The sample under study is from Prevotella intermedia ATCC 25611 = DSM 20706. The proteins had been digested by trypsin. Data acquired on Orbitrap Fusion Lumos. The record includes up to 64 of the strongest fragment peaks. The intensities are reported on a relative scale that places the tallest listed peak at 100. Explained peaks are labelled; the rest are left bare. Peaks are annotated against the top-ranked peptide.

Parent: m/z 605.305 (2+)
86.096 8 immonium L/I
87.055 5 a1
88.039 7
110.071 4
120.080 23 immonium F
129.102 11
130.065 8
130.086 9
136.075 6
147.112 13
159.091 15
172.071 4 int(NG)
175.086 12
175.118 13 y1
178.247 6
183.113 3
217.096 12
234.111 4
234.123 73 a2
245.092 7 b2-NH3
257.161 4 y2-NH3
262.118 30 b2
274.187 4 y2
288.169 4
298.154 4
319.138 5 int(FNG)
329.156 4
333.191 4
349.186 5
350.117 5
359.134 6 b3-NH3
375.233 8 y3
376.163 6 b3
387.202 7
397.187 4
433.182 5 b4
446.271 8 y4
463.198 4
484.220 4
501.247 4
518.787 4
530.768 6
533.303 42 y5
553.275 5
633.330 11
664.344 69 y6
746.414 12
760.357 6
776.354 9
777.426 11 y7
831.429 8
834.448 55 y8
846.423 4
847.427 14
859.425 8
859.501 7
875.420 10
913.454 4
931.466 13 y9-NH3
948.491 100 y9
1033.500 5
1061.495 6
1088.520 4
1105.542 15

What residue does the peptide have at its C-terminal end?
Arginine, symbol R.

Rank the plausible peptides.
{"NFNGLMSATVR": "99%"}